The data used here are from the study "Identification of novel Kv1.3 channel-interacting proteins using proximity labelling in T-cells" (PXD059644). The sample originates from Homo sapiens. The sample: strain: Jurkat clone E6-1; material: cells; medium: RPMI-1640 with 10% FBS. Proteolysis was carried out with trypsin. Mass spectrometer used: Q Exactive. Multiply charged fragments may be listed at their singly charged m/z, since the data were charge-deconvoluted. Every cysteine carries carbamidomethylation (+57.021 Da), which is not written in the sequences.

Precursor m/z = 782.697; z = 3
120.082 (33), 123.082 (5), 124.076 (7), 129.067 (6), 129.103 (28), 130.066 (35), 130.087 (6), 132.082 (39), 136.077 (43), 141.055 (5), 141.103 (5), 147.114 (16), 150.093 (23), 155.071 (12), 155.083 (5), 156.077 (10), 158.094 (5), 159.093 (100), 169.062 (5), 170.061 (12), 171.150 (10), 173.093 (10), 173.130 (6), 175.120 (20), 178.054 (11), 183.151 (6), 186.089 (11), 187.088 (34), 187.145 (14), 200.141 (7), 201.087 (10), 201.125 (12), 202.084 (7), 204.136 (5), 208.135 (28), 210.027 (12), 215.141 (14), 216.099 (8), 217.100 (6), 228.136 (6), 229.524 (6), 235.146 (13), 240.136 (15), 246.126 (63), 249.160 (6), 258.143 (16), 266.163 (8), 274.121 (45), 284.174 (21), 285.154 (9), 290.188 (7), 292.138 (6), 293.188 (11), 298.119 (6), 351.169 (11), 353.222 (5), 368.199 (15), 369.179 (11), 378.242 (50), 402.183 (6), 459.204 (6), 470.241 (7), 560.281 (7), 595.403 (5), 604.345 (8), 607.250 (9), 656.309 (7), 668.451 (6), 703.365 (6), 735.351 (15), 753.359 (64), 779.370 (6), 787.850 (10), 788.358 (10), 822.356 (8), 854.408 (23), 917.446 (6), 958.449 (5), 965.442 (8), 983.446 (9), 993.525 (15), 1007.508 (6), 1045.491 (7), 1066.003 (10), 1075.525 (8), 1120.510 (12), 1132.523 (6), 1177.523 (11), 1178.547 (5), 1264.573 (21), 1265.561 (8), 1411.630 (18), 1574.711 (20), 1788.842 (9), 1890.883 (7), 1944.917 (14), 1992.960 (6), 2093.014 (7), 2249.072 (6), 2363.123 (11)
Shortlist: {"SWQGVTIYFSGHETPGEGEHK": 0.98}
Molecular formula: C105H148N28O34
Explained intensity: 51%
Protein match: 5'-3' exoribonuclease 1 (XRN1, Q8IZH2)
Position in protein: 160-180
Organism: Homo sapiens
Neutral mass: 2345.069 Da
Order not fixed by the main ion series: S1-W2, T6-I7, G16-E17, G18-E19
Marked peaks: 159.09: imm W, 753.36: y7, 246.13: a2, 274.12: b2, 136.08: imm Y, 120.08: imm F, 129.10: y1-H2O, 854.41: y8, 284.17: y2, 1264.57: y12, 1574.71: y14, 1411.63: y13, 147.11: y1, 735.35: y7-H2O, 187.15: int. TI-CO, 215.14: int. TI, 1944.92: y18, 1120.51: y10, 201.13: int. VT, 186.09: int. QG, 1177.52: y11, 788.36: b14-H2O 2+, 787.85: y14 2+, 983.45: y9, 1788.84: y16, 607.25: int. PGEGEH, 266.16: y2-H2O, 965.44: y9-H2O, 470.24: y4, 656.31: y6, 130.09: y1-NH3, 402.18: b3, 917.45: b8-H2O, 459.20: b4, 173.13: int. VT-CO, 155.08: int. PG, 958.45: b18-H2O 2+, 158.09: int. QG-CO